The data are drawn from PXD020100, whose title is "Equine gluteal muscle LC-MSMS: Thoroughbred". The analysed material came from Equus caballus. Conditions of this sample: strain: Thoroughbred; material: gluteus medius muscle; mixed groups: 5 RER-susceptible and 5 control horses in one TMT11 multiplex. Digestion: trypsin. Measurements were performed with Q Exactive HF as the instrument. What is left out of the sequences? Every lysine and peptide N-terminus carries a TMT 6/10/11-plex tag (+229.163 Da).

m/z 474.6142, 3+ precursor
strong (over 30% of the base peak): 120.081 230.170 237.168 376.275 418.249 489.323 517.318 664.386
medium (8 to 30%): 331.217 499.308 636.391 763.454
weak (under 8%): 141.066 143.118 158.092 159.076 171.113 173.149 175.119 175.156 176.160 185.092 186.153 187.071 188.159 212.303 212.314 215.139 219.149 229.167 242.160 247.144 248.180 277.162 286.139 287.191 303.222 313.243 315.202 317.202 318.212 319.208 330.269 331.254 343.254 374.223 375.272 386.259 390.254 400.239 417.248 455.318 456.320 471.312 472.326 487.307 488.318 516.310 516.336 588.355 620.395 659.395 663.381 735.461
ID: TSVFVADPK [near certain]
Calculated monoisotopic mass: 1420.8332 Da
Intensity explained: 85%
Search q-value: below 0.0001
Protein's organism: Equus caballus
Neutral mass: 1420.821 Da
Order not fixed by the main ion series: none
Peak annotations: y1 (376.275) | y2²⁺ (237.168) | y3 (588.355) | y4 (659.395) | b1 (331.217) | b2 (418.249) | b3 (517.318) | b4 (664.386) | b5 (763.454) | y2-H2O (455.318) | b2-H2O (400.239) | b3-H2O (499.308) | a1 (303.222) | a2 (390.254) | a3 (489.323) | a4 (636.391) | a5 (735.461) | int(VA-CO) (143.118) | int(AD-CO) (159.076) | int(VA) (171.113) | int(AD) (187.071) | int(VF-CO) (219.149) | int(VF) (247.144) | int(VAD) (286.139) | int(VFVA) (417.248) | imm. F (120.081) | intact tag (230.170)